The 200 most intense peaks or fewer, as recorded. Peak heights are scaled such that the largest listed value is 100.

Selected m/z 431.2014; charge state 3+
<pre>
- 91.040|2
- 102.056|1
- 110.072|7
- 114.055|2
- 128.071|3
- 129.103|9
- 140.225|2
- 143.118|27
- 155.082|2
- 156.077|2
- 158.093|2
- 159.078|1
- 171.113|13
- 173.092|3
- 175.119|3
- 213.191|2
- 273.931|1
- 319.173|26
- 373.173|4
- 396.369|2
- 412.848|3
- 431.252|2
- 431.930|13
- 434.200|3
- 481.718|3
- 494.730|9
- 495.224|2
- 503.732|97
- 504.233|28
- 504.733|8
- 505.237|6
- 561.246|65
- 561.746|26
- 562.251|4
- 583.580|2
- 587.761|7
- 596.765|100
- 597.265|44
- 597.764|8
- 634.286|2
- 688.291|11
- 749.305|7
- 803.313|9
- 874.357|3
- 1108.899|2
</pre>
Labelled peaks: 175.119 = y1; 319.173 = y3; 434.200 = y4; 634.286 = y6; 749.305 = y7; 503.732 = y9 2+; 561.246 = y10 2+; 596.765 = y11 2+; 171.113 = b2; 158.093 = y1-NH3; 494.730 = y9-H2O 2+; 495.224 = y9-NH3 2+; 587.761 = y11-H2O 2+; 143.118 = a2; 504.233 = y9 2+ isotope; 504.733 = y9 2+ 2nd isotope; 505.237 = y9 2+ 3rd isotope; 561.746 = y10 2+ isotope; 562.251 = y10 2+ 2nd isotope; 597.265 = y11 2+ isotope; 597.764 = y11 2+ 2nd isotope
Peptide call: VADTRDQ(deam)ADGSR
Assignment confidence: confident, 99%
Molecular formula: C49H82N18O23
Monoisotopic mass: 1290.5800 Da
Mass error: +1.8 ppm
Protein: Polymeric immunoglobulin receptor (PIGR, P01833)
Taxon: Homo sapiens
Observed mass: 1290.582 Da
Order not fixed by the main ion series: T4-R5, Q7-A8, G10-S11

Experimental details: The sample derives from Homo sapiens. Breast milk peptide extracts analysed by HPLC-high resolution MS/MS on a Q Exactive instrument; peptides matched to bovine milk proteins. The sample: material: breast milk. Fragmentation used: HCD.